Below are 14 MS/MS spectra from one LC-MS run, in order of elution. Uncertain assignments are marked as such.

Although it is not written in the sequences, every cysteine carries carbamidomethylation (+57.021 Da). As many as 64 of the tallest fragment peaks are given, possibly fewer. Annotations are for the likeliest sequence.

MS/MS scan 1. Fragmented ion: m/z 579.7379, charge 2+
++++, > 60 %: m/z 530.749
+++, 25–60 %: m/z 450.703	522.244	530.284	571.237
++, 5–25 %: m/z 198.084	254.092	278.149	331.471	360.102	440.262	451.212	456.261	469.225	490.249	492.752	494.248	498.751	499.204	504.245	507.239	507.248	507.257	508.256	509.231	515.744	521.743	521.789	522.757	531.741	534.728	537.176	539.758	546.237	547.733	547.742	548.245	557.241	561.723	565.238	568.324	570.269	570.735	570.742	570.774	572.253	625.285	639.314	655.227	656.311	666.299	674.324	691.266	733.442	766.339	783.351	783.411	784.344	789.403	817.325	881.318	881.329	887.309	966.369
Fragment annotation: p-H3PO4(2+) (530.749), y4 (504.245), b5-H3PO4 (557.241), b7-H3PO4 (783.351), p-CH4SO(2+) (547.742), p-H2O(2+) (570.735), b5 (655.227), y2 (278.149), y7-H2O (887.309), b7-CH4SO (817.325), b7 (881.318)
Leading candidate: RPM[Oxidation]SS[Phospho]PEMK
How sure: 65%
Not ruled out: RPM[Oxidation]S[Phospho]SPEMK (25%)

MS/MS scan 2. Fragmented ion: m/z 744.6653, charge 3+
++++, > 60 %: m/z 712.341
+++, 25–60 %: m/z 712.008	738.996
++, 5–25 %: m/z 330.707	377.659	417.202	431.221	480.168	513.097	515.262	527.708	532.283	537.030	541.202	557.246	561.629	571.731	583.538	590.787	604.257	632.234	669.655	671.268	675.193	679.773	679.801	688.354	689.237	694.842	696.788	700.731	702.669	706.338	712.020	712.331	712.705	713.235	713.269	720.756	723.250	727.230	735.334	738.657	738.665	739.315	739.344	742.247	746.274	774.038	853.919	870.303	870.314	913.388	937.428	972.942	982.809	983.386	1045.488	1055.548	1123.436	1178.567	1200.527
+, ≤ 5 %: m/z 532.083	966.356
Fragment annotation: p-H3PO4(3+) M+1 (712.341), p-NH3(3+) (738.996), p-H3PO4(3+) (712.008), b8 (983.386), y8(2+) (431.221), y16(2+) (853.919), b7 (870.303), y17(2+) (937.428), b9(2+) (527.708), b10-H2O (1123.436), p-H2O(3+) (738.657), b6 (742.247), y11 (1178.567), y4-NH3 (417.202), b8-NH3 (966.356)
Leading candidate: RDSS[Phospho]ESQLASTESDKPTTGR
How sure: 55%
Not ruled out: RDS[Phospho]SESQLASTESDKPTTGR (25%); RDSSES[Phospho]QLASTESDKPTTGR (5%)

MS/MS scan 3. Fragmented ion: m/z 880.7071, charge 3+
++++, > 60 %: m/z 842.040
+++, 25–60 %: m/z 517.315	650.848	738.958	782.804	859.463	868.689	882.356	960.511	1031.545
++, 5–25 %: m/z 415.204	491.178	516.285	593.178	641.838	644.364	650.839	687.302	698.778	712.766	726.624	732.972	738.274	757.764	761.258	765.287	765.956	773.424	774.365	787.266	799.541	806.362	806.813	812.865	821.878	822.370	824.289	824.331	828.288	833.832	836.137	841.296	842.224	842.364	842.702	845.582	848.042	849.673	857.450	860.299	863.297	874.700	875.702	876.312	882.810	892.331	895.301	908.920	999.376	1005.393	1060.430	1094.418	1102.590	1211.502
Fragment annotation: y8 (960.511), y12(2+) (650.848), y9 (1031.545), y7 (859.463), y9(2+) (516.285), b10 (999.376), b7 (738.274), y5 (644.364), y10 (1102.590), y23(2+) (1211.502), p-H2O(3+) (874.700), p-H3PO4(3+) (848.042), y15-NH3(2+) (812.865), y12-H2O(2+) (641.838)
Leading candidate: M[Oxidation]AEESSSSSSSSS[Phospho]PTAATSQQQQLK
How sure: 20%
Not ruled out: M[Oxidation]AEESSSSSS[Phospho]SSSPTAATSQQQQLK (10%); M[Oxidation]AEESSSSSSSS[Phospho]SPTAATSQQQQLK (10%); M[Oxidation]AEES[Phospho]SSSSSSSSPTAATSQQQQLK (10%)

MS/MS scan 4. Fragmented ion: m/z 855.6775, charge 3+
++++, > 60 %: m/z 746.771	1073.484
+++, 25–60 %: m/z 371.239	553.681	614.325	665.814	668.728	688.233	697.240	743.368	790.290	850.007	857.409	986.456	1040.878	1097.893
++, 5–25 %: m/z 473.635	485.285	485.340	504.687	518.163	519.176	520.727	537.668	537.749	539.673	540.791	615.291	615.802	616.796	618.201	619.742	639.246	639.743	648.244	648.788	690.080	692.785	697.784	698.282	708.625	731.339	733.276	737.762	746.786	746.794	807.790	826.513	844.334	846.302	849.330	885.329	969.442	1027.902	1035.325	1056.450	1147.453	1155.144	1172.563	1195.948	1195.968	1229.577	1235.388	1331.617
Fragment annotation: b13(2+) (746.771), y9 (1073.484), b19(2+) (1097.893), p-NH3(3+) (850.007), y3 (371.239), y12(2+) (665.814), b12(2+) (697.240), y5 (614.325), b12-H2O(2+) (688.233), y8 (986.456), b18(2+) (1040.878), b9(2+) (553.681), b14(2+) (790.290), y7 (857.409), b11(2+) (668.728), y6 (743.368), y11(2+) (615.291), b10(2+) (618.201), y4 (485.285), b21(2+) (1195.948), y11 (1229.577), b12-H3PO4(2+) (648.244), b15-NH3(2+) (846.302), b8(2+) (518.163), y10 (1172.563), b13-H3PO4(2+) M+1 (698.282), b9-H3PO4(2+) (504.687), b10 (1235.388), b8 (1035.325), b13-H3PO4(2+) (697.784), y9-NH3 (1056.450), b13-H2O(2+) (737.762), b7-H2O(2+) (473.635), b11-H3PO4(2+) (619.742)
Leading candidate: S[Phospho]REQSS[Phospho]EAAETGVSENEENPVR
How sure: 35%
Not ruled out: S[Phospho]REQS[Phospho]SEAAETGVSENEENPVR (35%); SREQS[Phospho]S[Phospho]EAAETGVSENEENPVR (30%)

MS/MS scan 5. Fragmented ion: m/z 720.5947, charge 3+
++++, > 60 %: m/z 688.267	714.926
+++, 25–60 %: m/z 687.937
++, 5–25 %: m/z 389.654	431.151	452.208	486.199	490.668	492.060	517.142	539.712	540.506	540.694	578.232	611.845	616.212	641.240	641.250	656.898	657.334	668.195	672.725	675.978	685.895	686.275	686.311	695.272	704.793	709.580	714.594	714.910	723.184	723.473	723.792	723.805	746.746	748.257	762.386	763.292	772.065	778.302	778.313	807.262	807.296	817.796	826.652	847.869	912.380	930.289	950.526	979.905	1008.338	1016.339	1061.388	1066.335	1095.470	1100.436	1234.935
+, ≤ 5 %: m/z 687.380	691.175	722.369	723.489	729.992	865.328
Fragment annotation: p-NH3(3+) (714.926), p-H3PO4(3+) (687.937), b5-H3PO4 (616.212), p-H2O(3+) (714.594), y12(2+) (807.296), b14-NH3(2+) (930.289), y5(2+) (389.654), y10-H2O(2+) (641.250), y11(2+) (723.792), y4 (641.240), y8-NH3(2+) (539.712), b6-H3PO4 (763.292), y5 (778.302), b7 (1008.338), y6 (865.328)
Leading candidate: CRDDS[Phospho]FFGETSHNY[Phospho]HK
How sure: 85%
Residues whose order the peaks leave open: C1-D4, G8-T10, N13-K16

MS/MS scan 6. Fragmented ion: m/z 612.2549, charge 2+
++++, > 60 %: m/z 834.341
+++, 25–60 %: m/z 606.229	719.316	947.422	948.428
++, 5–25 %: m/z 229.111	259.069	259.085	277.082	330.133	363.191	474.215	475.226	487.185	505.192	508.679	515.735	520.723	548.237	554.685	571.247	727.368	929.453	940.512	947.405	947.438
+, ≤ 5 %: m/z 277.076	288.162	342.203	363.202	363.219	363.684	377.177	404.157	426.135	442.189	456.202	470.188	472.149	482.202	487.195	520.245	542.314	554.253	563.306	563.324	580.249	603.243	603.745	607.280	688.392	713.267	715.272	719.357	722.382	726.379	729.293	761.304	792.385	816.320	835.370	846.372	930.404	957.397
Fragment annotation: y6 (834.341), y4 (606.229), y5 (719.316), y7 M+1 (948.428), y7 (947.422), b4-H2O (487.185), b4 (505.192), b2 (277.082), y7(2+) (474.215), p-NH3(2+) (603.745), y7-NH3 (930.404), internal IDI (342.203), p-H2O(2+) (603.243), internal DIY[Phospho] (472.149), y6-H2O (816.320), y3 (363.202)
Leading candidate: EM[Oxidation]IDIY[Phospho]STR
How sure: 99%
Residues whose order the peaks leave open: E1-M2, S7-R9

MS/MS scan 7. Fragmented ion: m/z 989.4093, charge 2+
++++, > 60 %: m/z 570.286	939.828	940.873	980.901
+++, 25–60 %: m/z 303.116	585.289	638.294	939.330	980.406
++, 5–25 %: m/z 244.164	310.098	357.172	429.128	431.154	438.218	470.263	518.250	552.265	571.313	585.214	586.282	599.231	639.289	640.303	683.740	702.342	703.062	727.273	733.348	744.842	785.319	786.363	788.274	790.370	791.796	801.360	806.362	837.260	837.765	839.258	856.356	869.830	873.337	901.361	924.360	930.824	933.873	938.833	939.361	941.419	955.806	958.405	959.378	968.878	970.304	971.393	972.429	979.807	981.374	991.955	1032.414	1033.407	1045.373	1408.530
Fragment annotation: p-NH3(2+) (980.901), y5 (570.286), p-H2O(2+) (980.406), b5 (585.289), b12 (1408.530), b3 (357.172), b4 (470.263), b7 (801.360), y6 (733.348), y7 (790.370), y16-NH3(2+) (924.360), y2 (244.164)
Leading candidate: LQDLDTDY[Phospho]GSGYPNDPK
How sure: 80%
Not ruled out: LQDLDTDYGS[Phospho]GYPNDPK (15%)

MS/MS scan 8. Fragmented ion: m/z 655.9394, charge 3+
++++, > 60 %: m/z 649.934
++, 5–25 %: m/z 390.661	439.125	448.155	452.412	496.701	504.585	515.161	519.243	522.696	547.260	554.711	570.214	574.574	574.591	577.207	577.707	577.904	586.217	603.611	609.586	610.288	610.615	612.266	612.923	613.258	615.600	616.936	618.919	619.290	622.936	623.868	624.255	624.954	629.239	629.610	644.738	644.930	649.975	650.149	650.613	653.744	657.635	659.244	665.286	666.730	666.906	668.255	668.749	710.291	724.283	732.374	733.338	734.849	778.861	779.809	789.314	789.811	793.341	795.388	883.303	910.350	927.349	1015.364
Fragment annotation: p-H2O(3+) (649.934), b9(2+) (586.217), y6 (795.388), b7(2+) (448.155), b10-NH3(2+) (659.244), b9-NH3(2+) (577.707), b9-H2O(2+) (577.207), b11(2+) (724.283), b14(2+) (910.350), y4 (519.243), b12-H2O(2+) (779.809), y14(3+) (612.923)
Leading candidate: EDHGRGY[Phospho]FEYIEENK
How sure: 90%
Residues whose order the peaks leave open: D2-Y7, F8-E9, Y10-I11, E12-N14

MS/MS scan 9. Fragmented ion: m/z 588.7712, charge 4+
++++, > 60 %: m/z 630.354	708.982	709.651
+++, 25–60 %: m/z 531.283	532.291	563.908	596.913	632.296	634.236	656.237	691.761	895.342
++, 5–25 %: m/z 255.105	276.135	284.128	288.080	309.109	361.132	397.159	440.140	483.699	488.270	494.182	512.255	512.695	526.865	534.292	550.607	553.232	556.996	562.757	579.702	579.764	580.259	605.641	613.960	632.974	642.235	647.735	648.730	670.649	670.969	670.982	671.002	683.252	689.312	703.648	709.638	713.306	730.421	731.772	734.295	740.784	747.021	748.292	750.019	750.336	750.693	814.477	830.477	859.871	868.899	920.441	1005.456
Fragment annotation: y19(3+) (708.982), y6 (630.354), y17(3+) (632.296), y5 (531.283), y13(3+) (512.255), internal DGTS (361.132), y15(2+) (868.899), internal DDG (288.080), y8 (814.477), y18(2+) (1005.456)
Leading candidate: NIDDGTSDRPY[Phospho]SHALVAGIDR
How sure: 85%
Residues whose order the peaks leave open: N1-I2, G5-T6, S7-D8, R9-H13, A14-L15, A17-R21

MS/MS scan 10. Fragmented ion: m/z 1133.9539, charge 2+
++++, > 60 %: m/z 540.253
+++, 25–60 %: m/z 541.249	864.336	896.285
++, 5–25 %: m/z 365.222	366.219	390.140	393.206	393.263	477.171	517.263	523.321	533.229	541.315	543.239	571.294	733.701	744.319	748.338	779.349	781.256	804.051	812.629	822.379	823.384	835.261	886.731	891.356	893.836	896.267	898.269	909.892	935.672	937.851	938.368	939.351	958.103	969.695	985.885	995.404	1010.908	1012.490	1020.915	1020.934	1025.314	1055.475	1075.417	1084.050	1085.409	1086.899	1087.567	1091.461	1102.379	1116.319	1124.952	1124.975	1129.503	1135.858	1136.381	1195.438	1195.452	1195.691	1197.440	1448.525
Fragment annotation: b5 (540.253), y7 (896.285), y15(2+) (864.336), y16(2+) (937.851), y2 (390.140), y3 (477.171), b4 (393.206), p-H2O(2+) (1124.952), y6 (781.256), y10 (1195.438), y18-H2O(2+) (1020.915), b8 (822.379), y8 (1025.314), b11 (1129.503), y17-NH3(2+) (985.885)
Leading candidate: [Gln->pyro-Glu]-QPAIM[Oxidation]PGQSYGLEDGSCSY[Phospho]K
How sure: 98%
Residues whose order the peaks leave open: Q1-I4, P6-Q8, S9-Y10, G15-C17, Y19-K20

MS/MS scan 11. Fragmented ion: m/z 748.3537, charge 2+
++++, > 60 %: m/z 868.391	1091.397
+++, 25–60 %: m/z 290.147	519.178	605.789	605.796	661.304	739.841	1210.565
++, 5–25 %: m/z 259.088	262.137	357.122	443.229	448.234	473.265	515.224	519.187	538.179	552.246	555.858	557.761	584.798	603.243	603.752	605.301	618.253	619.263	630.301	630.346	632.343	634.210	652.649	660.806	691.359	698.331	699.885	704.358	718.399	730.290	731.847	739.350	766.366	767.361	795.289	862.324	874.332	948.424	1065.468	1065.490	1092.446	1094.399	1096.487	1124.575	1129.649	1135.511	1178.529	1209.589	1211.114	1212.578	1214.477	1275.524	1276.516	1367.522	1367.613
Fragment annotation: y6 (868.391), p-NH3(2+) (739.841), y9(2+) (605.301), y10-NH3(2+) (660.806), b5 (515.224), y2 (262.137), b9-H2O(2+) (552.246), p-H2O(2+) (739.350), y4 (618.253), y9 (1209.589)
Leading candidate: TGQPMIHIY[Phospho]LDK
How sure: 90%
Residues whose order the peaks leave open: T1-Q3, P4-M5, H7-I8, Y9-L10, D11-K12

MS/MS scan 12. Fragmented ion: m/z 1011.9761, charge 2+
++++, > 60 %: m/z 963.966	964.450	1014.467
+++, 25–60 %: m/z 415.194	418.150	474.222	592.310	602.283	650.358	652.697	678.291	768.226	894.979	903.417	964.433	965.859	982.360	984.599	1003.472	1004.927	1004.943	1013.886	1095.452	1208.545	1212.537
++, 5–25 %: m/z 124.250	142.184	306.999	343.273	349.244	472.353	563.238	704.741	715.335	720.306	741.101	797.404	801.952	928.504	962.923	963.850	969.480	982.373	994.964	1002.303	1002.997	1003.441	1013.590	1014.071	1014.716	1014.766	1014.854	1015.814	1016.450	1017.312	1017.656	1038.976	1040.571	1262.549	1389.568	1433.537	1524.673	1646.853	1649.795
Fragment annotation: y8 (1095.452), p-NH3(2+) (1003.472), y4 (474.222), y5 (602.283), y9 (1208.545), y15-NH3(2+) (903.417), b8-H2O (797.404), y7 (982.373), b9 (928.504)
Leading candidate: VTEGLTDVILY[Phospho]HQPDDK
How sure: 90%
Residues whose order the peaks leave open: V1-V8, Y11-H12, P14-K17

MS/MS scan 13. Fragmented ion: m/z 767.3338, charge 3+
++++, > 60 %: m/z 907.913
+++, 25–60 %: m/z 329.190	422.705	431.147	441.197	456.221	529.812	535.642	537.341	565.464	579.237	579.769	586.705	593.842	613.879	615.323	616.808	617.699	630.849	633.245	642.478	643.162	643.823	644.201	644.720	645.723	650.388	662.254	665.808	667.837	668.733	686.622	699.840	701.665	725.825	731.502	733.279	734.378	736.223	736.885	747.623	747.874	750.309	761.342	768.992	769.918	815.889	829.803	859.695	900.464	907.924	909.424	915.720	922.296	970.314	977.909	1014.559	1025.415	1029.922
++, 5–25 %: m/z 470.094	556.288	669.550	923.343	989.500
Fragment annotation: b12(2+) (829.803), y11(2+) (615.323), y16(3+) (686.622), p-H2O(3+) (761.342), b8(2+) (586.705), y3 (329.190), y15(2+) (907.924), y8 (900.464), b15-NH3(2+) (977.909), y10-NH3(2+) (556.288)
Leading candidate: LEY[Phospho]DAY[Phospho]RTDLEELSLGPR
How sure: 90%
Residues whose order the peaks leave open: L1-E2, D4-R7, D9-L10, L13-L15, G16-R18

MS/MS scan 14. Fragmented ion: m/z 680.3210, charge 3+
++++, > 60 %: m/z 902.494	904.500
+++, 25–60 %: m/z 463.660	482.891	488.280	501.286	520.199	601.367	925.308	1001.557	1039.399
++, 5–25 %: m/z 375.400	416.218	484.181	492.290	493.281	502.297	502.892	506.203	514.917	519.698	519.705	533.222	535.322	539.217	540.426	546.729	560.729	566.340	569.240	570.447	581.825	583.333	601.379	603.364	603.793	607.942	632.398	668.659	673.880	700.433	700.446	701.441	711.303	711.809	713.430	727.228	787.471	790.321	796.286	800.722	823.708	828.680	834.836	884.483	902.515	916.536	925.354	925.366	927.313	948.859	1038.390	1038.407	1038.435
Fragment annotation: y8 (902.494), b8 (925.308), y5 (601.367), y9(2+) (501.286), y9 (1001.557), y4 (488.280), b9 (1038.390), b10(2+) (569.240), y7 (787.471), b9(2+) (519.698), y6 (700.433), y8-H2O (884.483)
Leading candidate: GHY[Phospho]TEGAELVDSVLDVVR
How sure: 85%
Residues whose order the peaks leave open: G1-E8, D15-R18

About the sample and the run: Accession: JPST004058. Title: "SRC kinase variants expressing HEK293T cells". The sample was sourced from Homo sapiens. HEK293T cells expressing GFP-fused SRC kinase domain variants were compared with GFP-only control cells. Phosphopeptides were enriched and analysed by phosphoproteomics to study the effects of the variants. The sample: strain: HEK293T; material: cell lysate; extract: TiO2 phosphopeptide enrichment. Protein digestion was performed with trypsin.